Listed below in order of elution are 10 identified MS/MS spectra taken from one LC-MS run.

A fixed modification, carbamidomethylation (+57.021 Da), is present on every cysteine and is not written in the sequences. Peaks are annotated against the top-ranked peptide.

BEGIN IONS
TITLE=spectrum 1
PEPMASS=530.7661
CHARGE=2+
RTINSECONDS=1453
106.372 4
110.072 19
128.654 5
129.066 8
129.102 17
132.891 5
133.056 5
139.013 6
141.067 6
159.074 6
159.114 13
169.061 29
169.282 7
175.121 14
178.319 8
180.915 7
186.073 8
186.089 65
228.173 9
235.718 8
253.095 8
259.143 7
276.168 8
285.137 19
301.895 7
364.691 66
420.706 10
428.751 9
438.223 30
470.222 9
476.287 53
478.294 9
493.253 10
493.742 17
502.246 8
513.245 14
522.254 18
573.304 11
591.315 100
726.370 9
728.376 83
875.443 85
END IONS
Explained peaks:
* 175.121 = y1 +R
* 276.168 = y2 +T
* 476.287 = y4 +SL
* 591.315 = y5 +D
* 728.376 = y6 +H
* 364.691 = y6^2+
* 875.443 = y7 +F
* 438.223 = y7^2+
* 186.089 = b2 +GQ
* 470.222 = b4 +FH
* 259.143 = y2-NH3
* 573.304 = y5-H2O
* 493.253 = y8-H2O^2+
* 493.742 = y8-NH3^2+
* 169.061 = b2-NH3
* 522.254 = parent-NH3^2+
* 253.095 = int(HD)
* 285.137 = int(FH)
* 110.072 = imm H
Hits:
1. GQFHDSLTR [99%]
Modifications: none

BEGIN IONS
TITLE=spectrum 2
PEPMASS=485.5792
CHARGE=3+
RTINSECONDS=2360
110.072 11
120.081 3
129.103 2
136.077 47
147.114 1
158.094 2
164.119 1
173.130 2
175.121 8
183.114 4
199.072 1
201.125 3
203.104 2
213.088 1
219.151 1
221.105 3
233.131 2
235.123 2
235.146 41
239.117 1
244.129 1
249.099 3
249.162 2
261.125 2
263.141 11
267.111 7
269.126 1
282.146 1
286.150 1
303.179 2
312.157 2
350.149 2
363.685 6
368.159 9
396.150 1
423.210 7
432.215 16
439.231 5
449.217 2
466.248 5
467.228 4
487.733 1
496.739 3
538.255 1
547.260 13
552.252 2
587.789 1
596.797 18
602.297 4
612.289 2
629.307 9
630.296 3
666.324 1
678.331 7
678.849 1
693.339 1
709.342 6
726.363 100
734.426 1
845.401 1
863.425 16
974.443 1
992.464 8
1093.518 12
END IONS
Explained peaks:
* 175.121 = y1 +R
* 303.179 = y2 +Q
* 466.248 = y3 +Y
* 629.307 = y4 +Y
* 726.363 = y5 +P
* 363.685 = y5^2+
* 863.425 = y6 +H
* 432.215 = y6^2+
* 992.464 = y7 +E
* 496.739 = y7^2+
* 1093.518 = y8 +T
* 547.260 = y8^2+
* 596.797 = y9^2+ +V
* 678.331 = y10^2+ +Y
* 263.141 = b2 +VY
* 158.094 = y1-NH3
* 286.150 = y2-NH3
* 449.217 = y3-NH3
* 612.289 = y4-NH3
* 709.342 = y5-NH3
* 974.443 = y7-H2O
* 487.733 = y7-H2O^2+
* 538.255 = y8-H2O^2+
* 587.789 = y9-H2O^2+
* 235.146 = a2
* 173.130 = int(VT-CO)
* 183.114 = int(VT-H2O)
* 201.125 = int(VT)
* 233.131 = int(PY-CO)
* 235.123 = int(HP)
* 239.117 = int(EH-CO)
* 249.099 = int(EH-H2O)
* 261.125 = int(PY)
* 267.111 = int(EH)
* 350.149 = int(TEH-H2O)
* 368.159 = int(TEH)
* 467.228 = int(VTEH)
* 552.252 = int(PYYQ)
* 110.072 = imm H
* 136.077 = imm Y
Hits:
1. VYVTEHPYYQR [99%]
Modifications: none

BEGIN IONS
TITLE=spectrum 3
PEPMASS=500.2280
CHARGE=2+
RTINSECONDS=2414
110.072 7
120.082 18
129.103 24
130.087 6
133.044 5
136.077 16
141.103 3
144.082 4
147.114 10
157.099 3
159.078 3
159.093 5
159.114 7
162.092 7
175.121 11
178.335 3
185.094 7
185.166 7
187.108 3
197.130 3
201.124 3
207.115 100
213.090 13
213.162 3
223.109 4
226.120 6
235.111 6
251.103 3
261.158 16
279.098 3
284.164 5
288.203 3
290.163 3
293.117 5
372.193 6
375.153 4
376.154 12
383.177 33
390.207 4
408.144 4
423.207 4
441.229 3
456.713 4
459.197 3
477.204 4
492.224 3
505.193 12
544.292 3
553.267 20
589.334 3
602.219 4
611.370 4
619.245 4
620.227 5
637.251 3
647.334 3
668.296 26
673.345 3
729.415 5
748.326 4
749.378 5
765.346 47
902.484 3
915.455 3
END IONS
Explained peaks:
* 147.114 = y1 +K
* 261.158 = y2 +N
* 553.267 = y4 +YE
* 668.296 = y5 +D
* 765.346 = y6 +P
* 383.177 = y6^2+
* 456.713 = y7^2+ +F
* 235.111 = b2 +SF
* 129.103 = y1-H2O
* 130.087 = y1-NH3
* 372.193 = y3-H2O
* 748.326 = y6-NH3
* 207.115 = a2
* 185.094 = int(PD-CO)
* 213.090 = int(PD)
* 251.103 = int(DY-CO)
* 279.098 = int(DY)
* 293.117 = int(YE)
* 376.154 = int(PDY)
* 408.144 = int(DYE)
* 619.245 = int(PDYEN)
* 120.082 = imm F
* 136.077 = imm Y
Hits:
1. SFPDYENK [99%]
Modifications: none

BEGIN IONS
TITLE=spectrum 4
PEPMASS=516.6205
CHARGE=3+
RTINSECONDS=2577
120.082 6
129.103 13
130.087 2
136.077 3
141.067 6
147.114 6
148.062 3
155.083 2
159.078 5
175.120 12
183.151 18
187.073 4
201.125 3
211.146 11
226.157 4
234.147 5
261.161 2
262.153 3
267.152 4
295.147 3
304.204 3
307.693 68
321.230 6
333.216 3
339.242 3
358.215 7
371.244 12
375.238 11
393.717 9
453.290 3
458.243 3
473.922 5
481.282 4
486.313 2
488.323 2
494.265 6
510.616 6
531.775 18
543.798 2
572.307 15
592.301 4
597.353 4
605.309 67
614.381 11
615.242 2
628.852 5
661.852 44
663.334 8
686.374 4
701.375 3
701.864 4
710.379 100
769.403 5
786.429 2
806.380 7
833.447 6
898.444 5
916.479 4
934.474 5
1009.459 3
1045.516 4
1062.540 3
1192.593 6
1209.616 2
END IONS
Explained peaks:
* 175.120 = y1 +R
* 371.244 = y3 +PV
* 614.381 = y5 +SR
* 307.693 = y5^2+
* 786.429 = y7 +GD
* 393.717 = y7^2+
* 458.243 = y8^2+ +E
* 1062.540 = y9 +F
* 531.775 = y9^2+
* 1209.616 = y10 +F
* 605.309 = y10^2+
* 661.852 = y11^2+ +I
* 710.379 = y12^2+ +P
* 473.922 = y12^3+
* 226.157 = b2 +KP
* 339.242 = b3 +I
* 486.313 = b4 +F
* 934.474 = b8
* 597.353 = y5-NH3
* 769.403 = y7-NH3
* 898.444 = y8-NH3
* 1045.516 = y9-NH3
* 1192.593 = y10-NH3
* 701.375 = y12-H2O^2+
* 701.864 = y12-NH3^2+
* 321.230 = b3-H2O
* 510.616 = parent-H2O^3+
* 159.078 = int(EG-CO)
* 183.151 = int(PI-CO)
* 187.073 = int(EG)
* 211.146 = int(PI)
* 261.161 = int(IF)
* 267.152 = int(FF-CO)
* 295.147 = int(FF)
* 358.215 = int(PIF)
* 120.082 = imm F
Hits:
1. KPIFFEGDSRPVR [99%]
Modifications: none

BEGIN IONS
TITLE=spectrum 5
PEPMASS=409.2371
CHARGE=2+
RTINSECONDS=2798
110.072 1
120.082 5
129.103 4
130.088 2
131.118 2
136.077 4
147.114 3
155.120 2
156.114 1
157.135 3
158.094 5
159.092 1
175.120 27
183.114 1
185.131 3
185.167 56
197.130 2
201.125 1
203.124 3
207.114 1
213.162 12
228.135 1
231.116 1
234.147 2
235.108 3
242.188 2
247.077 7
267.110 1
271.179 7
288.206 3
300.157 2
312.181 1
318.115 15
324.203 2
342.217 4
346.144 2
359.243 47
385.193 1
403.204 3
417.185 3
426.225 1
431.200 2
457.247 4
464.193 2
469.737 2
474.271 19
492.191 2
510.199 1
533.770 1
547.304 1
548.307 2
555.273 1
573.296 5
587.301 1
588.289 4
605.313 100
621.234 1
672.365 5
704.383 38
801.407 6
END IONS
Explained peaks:
* 175.120 = y1 +R
* 288.206 = y2 +I
* 359.243 = y3 +A
* 474.271 = y4 +D
* 605.313 = y5 +M
* 704.383 = y6 +V
* 213.162 = b2 +IV
* 158.094 = y1-NH3
* 271.179 = y2-NH3
* 342.217 = y3-NH3
* 457.247 = y4-NH3
* 587.301 = y5-H2O
* 588.289 = y5-NH3
* 185.167 = a2
* 157.135 = int(AI-CO)
* 185.131 = int(AI)
* 247.077 = int(MD)
* 300.157 = int(DAI)
* 318.115 = int(MDA)
* 346.144 = int(VMD)
* 417.185 = int(VMDA)
* 431.200 = int(MDAI)
Hits:
1. IVMDAIR [99%]
Modifications: none

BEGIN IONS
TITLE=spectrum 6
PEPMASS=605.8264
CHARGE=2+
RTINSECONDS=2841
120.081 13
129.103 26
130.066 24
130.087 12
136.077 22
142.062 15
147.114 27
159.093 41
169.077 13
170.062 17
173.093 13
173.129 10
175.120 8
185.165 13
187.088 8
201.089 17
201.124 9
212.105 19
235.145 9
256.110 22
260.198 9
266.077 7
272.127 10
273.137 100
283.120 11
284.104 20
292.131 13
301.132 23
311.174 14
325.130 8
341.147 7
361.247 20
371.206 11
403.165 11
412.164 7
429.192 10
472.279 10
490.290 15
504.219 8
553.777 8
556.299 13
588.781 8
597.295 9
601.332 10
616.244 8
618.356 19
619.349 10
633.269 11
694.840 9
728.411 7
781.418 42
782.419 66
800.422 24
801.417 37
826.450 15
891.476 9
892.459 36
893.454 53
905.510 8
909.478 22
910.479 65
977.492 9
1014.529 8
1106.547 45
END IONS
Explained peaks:
* 147.114 = y1 +K
* 371.206 = y3 +HS
* 826.450 = y7
* 201.089 = b2 +AE
* 272.127 = b3 +A
* 129.103 = y1-H2O
* 130.087 = y1-NH3
* 173.093 = a2
Hits:
1. AEAINDLIHSK [90%]
Modifications: none
Likely also present: NWQYQETIK, charge 2, m/z 605.30; its peaks: y2 260.198, b2 301.132, y3 361.247, b3 429.192, y4 490.290, y6 781.418, y7 909.478

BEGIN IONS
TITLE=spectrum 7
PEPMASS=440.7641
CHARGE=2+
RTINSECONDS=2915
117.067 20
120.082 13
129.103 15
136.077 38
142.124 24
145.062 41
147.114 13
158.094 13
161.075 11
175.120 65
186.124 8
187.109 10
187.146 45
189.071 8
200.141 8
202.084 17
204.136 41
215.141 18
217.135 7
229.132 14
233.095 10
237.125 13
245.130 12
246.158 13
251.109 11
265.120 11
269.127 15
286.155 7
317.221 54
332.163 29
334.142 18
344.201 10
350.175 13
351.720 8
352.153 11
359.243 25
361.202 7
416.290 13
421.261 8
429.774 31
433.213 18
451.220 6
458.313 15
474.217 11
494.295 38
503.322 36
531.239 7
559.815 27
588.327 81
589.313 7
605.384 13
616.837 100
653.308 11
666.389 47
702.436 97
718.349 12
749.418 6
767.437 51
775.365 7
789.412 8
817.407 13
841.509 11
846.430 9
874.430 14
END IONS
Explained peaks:
* 147.114 = y1 +K
* 204.136 = y2 +G
* 317.221 = y3 +L
* 416.290 = y4 +V
* 503.322 = y5 +S
* 666.389 = y6 +Y
* 767.437 = y7 +T
* 215.141 = b2 +IT
* 129.103 = y1-H2O
* 186.124 = y2-H2O
* 187.109 = y2-NH3
* 187.146 = a2
* 332.163 = int(YSV-H2O)
* 334.142 = int(TYS-H2O)
* 350.175 = int(YSV)
* 352.153 = int(TYS)
* 451.220 = int(TYSV)
* 136.077 = imm Y
Hits:
1. ITYSVLGK [99%]
Modifications: none
Likely also present: SGGMERPFVLAR, charge 3, m/z 440.57; its peaks: b2 145.062, y1 175.120, b3 202.084, y2 246.158, y3 359.243, y4 458.313, y5 605.384, y6 702.436

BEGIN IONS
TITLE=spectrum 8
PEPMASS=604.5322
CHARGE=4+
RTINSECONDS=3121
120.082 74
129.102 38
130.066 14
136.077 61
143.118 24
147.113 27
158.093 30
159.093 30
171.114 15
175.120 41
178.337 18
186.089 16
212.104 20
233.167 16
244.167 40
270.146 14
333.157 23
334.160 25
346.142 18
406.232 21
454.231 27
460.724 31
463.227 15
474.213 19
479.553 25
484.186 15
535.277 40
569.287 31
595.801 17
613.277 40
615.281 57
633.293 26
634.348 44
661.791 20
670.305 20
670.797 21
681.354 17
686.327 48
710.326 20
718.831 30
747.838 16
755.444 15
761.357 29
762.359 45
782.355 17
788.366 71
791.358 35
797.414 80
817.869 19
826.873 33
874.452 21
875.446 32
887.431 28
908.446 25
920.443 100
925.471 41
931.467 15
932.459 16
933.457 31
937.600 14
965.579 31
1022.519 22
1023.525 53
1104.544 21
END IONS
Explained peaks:
* 175.120 = y1 +R
* 615.281 = y5
* 686.327 = y6 +A
* 920.443 = y8 +PH
* 460.724 = y8^2+
* 613.277 = y11^2+ +SSM
* 670.305 = y12^2+ +N
* 718.831 = y13^2+ +P
* 479.553 = y13^3+
* 158.093 = y1-NH3
* 661.791 = y12-NH3^2+
* 817.869 = y16-NH3^2+
* 346.142 = b3-H2O
* 633.293 = b6-H2O
* 120.082 = imm F
Hits:
1. ESFSSIIASGPNSSMPHAHTSDR [90%]
Modifications: none

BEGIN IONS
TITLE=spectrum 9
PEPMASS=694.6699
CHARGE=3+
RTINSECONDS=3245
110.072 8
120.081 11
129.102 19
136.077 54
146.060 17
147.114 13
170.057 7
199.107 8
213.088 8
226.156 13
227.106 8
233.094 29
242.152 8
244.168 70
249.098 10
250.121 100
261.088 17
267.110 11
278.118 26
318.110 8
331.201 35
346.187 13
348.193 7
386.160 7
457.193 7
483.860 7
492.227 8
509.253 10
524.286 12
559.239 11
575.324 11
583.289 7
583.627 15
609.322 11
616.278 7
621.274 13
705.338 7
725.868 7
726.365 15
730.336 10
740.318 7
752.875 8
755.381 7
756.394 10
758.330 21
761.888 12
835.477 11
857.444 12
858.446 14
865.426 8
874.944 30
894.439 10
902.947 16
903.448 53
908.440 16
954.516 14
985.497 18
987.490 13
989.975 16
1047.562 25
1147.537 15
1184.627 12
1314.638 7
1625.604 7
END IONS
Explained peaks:
* 147.114 = y1 +K
* 244.168 = y2 +P
* 331.201 = y3 +S
* 575.324 = y5 +ML
* 835.477 = y7 +FI
* 1047.562 = y9 +PD
* 524.286 = y9^2+
* 1184.627 = y10 +H
* 725.868 = y12^2+ +HE
* 583.289 = y15^3+ +PEA
* 902.947 = y16^2+ +G
* 278.118 = b2 +NY
* 129.102 = y1-H2O
* 226.156 = y2-H2O
* 752.875 = y13-NH3^2+
* 865.426 = y15-H2O^2+
* 894.439 = y16-NH3^2+
* 261.088 = b2-NH3
* 318.110 = b3-NH3
* 250.121 = a2
* 213.088 = int(PD)
* 227.106 = int(PE)
* 249.098 = int(HE-H2O)
* 267.110 = int(HE)
* 110.072 = imm H
* 120.081 = imm F
* 136.077 = imm Y
Hits:
1. NYGPEAHEHPDFIMLSPK [99%]
Modifications: none

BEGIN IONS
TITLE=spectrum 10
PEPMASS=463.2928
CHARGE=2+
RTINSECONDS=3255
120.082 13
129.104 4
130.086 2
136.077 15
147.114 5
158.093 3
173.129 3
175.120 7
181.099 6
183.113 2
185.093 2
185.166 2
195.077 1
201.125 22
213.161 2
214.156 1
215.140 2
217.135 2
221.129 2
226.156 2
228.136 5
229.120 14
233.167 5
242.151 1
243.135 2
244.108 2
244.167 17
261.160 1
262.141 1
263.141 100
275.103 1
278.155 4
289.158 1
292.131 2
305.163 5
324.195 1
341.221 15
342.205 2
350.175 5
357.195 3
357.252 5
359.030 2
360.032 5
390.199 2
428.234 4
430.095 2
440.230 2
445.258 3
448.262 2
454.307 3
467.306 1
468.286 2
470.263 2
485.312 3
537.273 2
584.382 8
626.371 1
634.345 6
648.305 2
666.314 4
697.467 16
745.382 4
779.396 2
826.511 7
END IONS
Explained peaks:
* 147.114 = y1 +K
* 244.167 = y2 +P
* 357.252 = y3 +L
* 485.312 = y4 +Q
* 584.382 = y5 +V
* 697.467 = y6 +I
* 826.511 = y7 +E
* 229.120 = b2 +VE
* 342.205 = b3 +I
* 129.104 = y1-H2O
* 130.086 = y1-NH3
* 226.156 = y2-H2O
* 468.286 = y4-NH3
* 324.195 = b3-H2O
* 201.125 = a2
* 341.221 = int(IVQ)
* 454.307 = int(IVQL)
* 470.263 = int(EIVQ)
Hits:
1. VEIVQLPK [99%]
Modifications: none

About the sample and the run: Digestion protease: trypsin. Instrument and fragmentation method: Orbitrap Fusion Lumos, HCD.